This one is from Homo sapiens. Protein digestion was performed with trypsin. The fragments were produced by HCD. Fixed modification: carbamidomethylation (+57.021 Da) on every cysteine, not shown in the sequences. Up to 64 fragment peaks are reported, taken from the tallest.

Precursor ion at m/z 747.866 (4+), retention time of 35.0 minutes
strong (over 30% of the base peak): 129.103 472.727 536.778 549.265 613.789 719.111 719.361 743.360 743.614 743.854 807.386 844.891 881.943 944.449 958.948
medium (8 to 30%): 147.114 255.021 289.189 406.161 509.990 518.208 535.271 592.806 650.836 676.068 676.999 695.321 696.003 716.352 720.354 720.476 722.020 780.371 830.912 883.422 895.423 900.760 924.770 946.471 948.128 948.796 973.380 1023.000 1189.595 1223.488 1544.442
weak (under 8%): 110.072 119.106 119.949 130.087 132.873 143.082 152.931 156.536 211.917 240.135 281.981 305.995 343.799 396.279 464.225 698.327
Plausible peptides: {"DRMDKSAVGHEYVAEVEKHSSQTDAAK": 0.99}
PTMs: none; Formula: C124H198N38O46S; Matched intensity: 71%; Protein: Hematopoietic lineage cell-specific protein (HCLS1, P14317); Taxon: Homo sapiens; Observed mass: 2987.435 Da; Stretches of unproven order: R2-D4, K5-V8, V13-A14, V16-E17, S21-D24
Peak annotations:
147.114	y1
289.189	y3
720.354	y7
807.386	y8
944.449	y9
472.727	y9²⁺
536.778	y10²⁺
650.836	y12²⁺
881.943	y16²⁺
946.471	y17²⁺
676.999	y18³⁺
696.003	y19³⁺
719.111	y26⁴⁺
518.208	b4
549.265	b10²⁺
613.789	b11²⁺
695.321	b12²⁺
780.371	b14²⁺
844.891	b15²⁺
958.948	b17²⁺
1023.000	b18²⁺
900.760	b24³⁺
948.128	b26³⁺
129.103	y1-H2O
130.087	y1-NH3
743.360	p-H2O⁴⁺
743.614	p-NH3⁴⁺
143.082	internal AA
110.072	imm H
719.361	y26⁴⁺ iso1